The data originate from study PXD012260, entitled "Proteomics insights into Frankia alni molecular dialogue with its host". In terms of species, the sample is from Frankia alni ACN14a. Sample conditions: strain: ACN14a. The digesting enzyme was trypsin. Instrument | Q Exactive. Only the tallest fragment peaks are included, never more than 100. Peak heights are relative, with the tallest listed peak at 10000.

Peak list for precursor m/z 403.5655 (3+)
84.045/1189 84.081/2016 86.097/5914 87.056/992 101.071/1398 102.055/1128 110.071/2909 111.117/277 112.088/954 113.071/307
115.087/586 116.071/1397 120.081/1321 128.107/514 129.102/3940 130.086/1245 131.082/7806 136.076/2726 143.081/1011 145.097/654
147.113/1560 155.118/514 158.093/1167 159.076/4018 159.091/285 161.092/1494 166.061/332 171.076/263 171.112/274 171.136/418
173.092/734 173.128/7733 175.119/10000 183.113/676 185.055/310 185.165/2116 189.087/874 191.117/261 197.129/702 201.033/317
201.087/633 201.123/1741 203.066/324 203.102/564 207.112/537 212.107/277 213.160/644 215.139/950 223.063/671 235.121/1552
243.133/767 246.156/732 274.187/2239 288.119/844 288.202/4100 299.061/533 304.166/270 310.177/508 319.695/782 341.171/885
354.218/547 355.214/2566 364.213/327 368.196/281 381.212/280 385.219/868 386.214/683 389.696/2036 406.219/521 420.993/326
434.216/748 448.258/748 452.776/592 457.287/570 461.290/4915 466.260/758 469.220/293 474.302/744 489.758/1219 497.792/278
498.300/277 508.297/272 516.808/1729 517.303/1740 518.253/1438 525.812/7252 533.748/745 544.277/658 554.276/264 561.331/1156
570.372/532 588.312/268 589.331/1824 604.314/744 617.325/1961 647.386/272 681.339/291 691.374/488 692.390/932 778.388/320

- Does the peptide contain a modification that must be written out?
  Modifications to report: none.

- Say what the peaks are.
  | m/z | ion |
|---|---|
| 175.119 | y1 |
| 319.695 | y5^2 |
| 355.214 | y6^2 |
| 461.290 | y8^2 |
| 525.812 | y9^2 |
| 561.331 | y10^2 |
| 159.076 | b2 |
| 288.119 | b3 |
| 158.093 | y1-NH3 |
| 692.390 | y6-NH3 |
| 452.776 | y8-NH3^2 |
| 516.808 | y9-H2O^2 |
| 517.303 | y9-NH3^2 |
| 131.082 | a2 |
| 171.112 | VA internal |
| 173.092 | AE-CO internal |
| 185.165 | LV-CO internal |
| 201.087 | AE internal |
| 213.160 | LV internal |
| 215.139 | EL-CO internal |
| 243.133 | EL internal |
| 84.045 | E-H2O immonium |
| 86.097 | L/I immonium |
| 102.055 | E immonium |
| 110.071 | H immonium |
| 112.088 | R-NH3 immonium |

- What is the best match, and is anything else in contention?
  SAELVAGHLRR
Certainty: 0.95
Apparently also in the isolation window: TVDDPHYAYK/3 at m/z 403.52, with y1 147.113, b2 201.123, y2 310.177, y3 381.212, y4 544.277, y5 681.339, y6 778.388